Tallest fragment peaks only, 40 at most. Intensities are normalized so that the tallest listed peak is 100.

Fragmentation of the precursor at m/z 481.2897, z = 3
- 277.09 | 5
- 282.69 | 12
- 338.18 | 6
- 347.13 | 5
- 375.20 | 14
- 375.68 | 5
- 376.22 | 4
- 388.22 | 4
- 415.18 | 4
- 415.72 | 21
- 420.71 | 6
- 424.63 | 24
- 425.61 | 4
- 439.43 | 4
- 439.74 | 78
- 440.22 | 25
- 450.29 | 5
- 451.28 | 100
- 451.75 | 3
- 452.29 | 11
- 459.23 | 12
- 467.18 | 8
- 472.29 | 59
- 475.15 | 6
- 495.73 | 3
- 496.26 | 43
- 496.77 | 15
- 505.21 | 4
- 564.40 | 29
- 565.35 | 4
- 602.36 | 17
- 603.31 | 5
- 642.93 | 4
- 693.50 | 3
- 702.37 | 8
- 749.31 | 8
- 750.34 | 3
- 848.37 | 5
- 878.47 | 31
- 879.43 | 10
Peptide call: (+304.21)-APEFELK(+304.21)
Confidence: very high, 99%
Elemental formula: C55[13C]14H110N10[15N]4O18 | Precursor mass error: -0.1 ppm | Bond coverage: 4 of 6 | Source protein: Alkyl hydroperoxide reductase E (KY5_2445c, A0A291Q7J0) | Species: Streptomyces formicae | Neutral mass: 1440.847 Da | Stretches of unproven order: A1-E3
Marked peaks: 451.28 is y1 +K(+304.21) | 564.40 is y2 +L | 282.69 is y2^2 | 693.50 is y3 +E | 420.71 is y4^2 +F | 602.36 is b3 +(+304.21)-APE | 749.31 is b4 +F | 375.20 is b4^2 | 878.47 is b5 +E | 439.74 is b5^2 | 496.26 is b6^2 +L | 565.35 is y2 iso1 | 603.31 is b3 iso1 | 750.34 is b4 iso1 | 879.43 is b5 iso1

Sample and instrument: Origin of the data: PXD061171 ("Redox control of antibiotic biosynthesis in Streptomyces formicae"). Organism: Streptomyces formicae. Sample conditions: material: whole-cell biomass; medium: SFM agar; time: 5 days growth. Proteolytic enzyme: trypsin. Acquisition details: instrument Orbitrap Eclipse, fragmentation CID. Fragment tolerance: 0.5 m/z.